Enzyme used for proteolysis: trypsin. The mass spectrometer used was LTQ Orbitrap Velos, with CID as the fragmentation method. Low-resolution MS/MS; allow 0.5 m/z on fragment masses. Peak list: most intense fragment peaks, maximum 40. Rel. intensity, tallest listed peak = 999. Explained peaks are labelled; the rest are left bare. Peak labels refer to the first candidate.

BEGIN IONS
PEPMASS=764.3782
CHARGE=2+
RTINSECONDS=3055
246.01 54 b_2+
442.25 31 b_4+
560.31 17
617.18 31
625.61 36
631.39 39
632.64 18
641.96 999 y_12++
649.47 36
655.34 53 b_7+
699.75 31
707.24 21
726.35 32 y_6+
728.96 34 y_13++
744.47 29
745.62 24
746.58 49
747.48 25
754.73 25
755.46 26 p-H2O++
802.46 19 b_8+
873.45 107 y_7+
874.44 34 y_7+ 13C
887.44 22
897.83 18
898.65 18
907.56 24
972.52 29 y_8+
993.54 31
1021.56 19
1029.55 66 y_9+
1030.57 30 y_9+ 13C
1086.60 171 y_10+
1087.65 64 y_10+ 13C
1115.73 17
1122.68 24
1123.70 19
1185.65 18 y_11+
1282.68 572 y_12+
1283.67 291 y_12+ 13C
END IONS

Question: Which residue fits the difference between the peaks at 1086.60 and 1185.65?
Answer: Gap: 99.05 | Match: valine (V) | Residue mass: 99.07

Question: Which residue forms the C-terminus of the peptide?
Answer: Lysine, symbol K.

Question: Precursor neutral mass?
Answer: (m/z − 1.00728) × 2 = 1526.742 Da.

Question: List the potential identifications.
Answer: AC[+71.0371]PVGGVFTYDSLK
Probability correct: 0.99

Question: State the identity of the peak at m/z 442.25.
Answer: m/z 442.25: b_4+, the first 4 residues (ACPV), charge 1+.